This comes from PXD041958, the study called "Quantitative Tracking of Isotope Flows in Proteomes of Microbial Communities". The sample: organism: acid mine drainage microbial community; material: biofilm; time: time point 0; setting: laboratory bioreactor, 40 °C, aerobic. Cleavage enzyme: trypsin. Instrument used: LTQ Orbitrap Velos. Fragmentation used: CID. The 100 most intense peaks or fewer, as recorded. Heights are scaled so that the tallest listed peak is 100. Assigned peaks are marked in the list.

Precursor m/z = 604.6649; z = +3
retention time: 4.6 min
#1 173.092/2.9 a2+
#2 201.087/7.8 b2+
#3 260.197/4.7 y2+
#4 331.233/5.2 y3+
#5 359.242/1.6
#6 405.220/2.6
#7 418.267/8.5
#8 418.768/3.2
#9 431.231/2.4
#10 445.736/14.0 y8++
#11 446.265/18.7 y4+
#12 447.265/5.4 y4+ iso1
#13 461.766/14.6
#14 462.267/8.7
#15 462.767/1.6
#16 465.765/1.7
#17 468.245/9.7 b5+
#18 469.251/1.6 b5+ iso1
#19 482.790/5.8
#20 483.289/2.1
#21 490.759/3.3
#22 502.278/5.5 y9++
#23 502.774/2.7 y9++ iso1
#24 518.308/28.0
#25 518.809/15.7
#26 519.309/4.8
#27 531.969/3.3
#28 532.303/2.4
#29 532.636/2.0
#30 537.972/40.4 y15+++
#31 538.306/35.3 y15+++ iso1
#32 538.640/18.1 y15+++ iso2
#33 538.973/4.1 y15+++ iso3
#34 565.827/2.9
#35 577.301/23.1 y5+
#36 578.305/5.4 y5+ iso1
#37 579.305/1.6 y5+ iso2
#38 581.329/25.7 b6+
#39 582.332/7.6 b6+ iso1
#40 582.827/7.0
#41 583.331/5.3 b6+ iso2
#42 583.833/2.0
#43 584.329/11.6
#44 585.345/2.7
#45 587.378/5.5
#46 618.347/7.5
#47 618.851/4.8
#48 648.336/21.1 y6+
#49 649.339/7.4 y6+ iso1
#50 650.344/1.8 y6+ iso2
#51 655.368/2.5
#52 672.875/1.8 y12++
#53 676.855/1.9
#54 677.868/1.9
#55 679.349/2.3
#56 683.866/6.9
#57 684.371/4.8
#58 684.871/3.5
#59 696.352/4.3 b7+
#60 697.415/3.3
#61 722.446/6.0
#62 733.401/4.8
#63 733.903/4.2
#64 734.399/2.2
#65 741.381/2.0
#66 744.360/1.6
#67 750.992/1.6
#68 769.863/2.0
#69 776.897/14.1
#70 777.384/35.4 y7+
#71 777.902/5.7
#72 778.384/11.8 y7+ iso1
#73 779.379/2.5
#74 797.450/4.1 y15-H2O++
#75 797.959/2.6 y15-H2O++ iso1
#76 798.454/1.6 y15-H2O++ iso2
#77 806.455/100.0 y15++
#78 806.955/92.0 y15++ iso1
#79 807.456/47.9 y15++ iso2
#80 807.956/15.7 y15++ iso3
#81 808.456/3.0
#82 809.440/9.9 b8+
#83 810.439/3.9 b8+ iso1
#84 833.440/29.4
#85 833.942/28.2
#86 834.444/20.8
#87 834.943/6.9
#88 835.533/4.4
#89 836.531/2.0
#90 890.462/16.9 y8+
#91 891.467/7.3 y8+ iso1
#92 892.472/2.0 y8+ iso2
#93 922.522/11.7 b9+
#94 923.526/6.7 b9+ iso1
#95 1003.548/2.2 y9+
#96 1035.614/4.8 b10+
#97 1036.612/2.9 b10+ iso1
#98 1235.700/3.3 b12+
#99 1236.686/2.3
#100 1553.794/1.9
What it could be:
1. AEPAVIDIILEAMDALK (99%)
Calculated mass: 1810.9750 Da; Error: -1.2 ppm; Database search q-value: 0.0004; Precursor neutral mass: 1810.973 Da; Order not fixed by the main ion series: A1-E2, P3-V5, L16-K17